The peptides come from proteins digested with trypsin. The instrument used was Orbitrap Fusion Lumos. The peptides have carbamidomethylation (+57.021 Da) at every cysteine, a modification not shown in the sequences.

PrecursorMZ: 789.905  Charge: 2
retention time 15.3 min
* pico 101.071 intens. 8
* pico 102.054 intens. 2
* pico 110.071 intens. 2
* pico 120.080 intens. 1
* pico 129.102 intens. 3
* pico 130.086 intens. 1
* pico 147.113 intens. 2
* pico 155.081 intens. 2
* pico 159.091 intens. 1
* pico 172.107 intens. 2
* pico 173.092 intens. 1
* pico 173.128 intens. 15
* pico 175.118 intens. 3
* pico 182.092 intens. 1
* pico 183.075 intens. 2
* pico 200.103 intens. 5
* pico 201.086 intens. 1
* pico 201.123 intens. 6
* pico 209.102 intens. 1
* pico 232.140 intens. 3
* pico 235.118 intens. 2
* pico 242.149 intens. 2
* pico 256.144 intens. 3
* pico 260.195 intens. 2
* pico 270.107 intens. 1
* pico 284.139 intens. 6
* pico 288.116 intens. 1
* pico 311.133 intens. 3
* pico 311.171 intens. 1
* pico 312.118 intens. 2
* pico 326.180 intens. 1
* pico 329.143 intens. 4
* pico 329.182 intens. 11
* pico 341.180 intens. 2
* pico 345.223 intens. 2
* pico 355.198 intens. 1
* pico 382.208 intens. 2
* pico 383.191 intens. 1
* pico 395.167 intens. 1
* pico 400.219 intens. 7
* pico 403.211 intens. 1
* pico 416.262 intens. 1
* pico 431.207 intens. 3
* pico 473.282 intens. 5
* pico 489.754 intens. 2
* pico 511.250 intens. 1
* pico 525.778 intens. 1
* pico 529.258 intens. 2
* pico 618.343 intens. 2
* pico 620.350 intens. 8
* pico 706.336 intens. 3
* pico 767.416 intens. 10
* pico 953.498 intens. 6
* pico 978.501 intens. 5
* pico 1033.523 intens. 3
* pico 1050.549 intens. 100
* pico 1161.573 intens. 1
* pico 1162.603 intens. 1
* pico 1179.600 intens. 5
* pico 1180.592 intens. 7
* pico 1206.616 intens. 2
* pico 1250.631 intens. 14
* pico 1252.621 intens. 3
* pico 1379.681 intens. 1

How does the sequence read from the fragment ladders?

A precursor at m/z 789.905 with charge 2+ means a neutral mass of 1577.795 Da.

Beginning at water plus a proton (19.018), read the y ions from the C-terminus:
y1 175.118: +156.100 = R
y2 232.140: +57.022 = G
y3 345.223: +113.083 = L/I
y4 416.262: +71.039 = A
y5 473.282: +57.020 = G
y6 620.350: +147.068 = F
y7 767.416: +147.066 = F
y8 953.498: +186.082 = W
y9 1050.549: +97.051 = P
y10 1179.600: +129.051 = E
y11 1250.631: +71.031 = A
Beyond the last y ion, up to the whole peptide (MH+): 328.17 = a gap that this step does not resolve

b series, read from the N-terminus, beginning at a proton (1.007):
b2 201.123: +200.116 = a gap that may be L/I + S, or T + V (this step gives no order)
b3 329.182: +128.059 = Q
b4 400.219: +71.037 = A
b5 529.258: +129.039 = E

Putting the steps together: [200.116]QAEPWFFGALGR. This is not a full sequence. L is written for L/I.

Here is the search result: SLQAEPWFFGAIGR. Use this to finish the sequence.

- SL: calculated 200.116, observed 200.116
Peptide mass: 1577.799 Da (calculated).

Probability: 99%
Marked peaks:
| m/z | ion |
|---|---|
| 1050.549 | y9 |
| 173.128 | a2 |
| 1250.631 | y11 |
| 329.182 | b3 |
| 767.416 | y7 |
| 101.071 | imm Q |
| 620.350 | y6 |
| 400.219 | b4 |
| 284.139 | int PW |
| 201.123 | b2 |
| 953.498 | y8 |
| 473.282 | y5 |
| 200.103 | int QA |
| 1179.600 | y10 |
| 329.143 | int QAE |
| 706.336 | int PWFFGA |
| 175.118 | y1 |
| 431.207 | int PWF |
| 256.144 | int PW-CO |
| 232.140 | y2 |
| 1033.523 | y9-NH3 |
| 311.133 | int QAE-H2O |
| 183.075 | int AE-H2O |
| 242.149 | int LQ |
| 529.258 | b5 |
| 345.223 | y3 |
| 102.054 | imm E |
| 172.107 | int QA-CO |
| 382.208 | b4-H2O |
| 120.080 | imm F |
| 525.778 | y9^2+ |
| 1161.573 | y10-H2O |
| 201.086 | int AE |
| 311.171 | b3-H2O |
| 159.091 | imm W |
| 511.250 | b5-H2O |
| 416.262 | y4 |
| 383.191 | b4-NH3 |
| 173.092 | int AE-CO |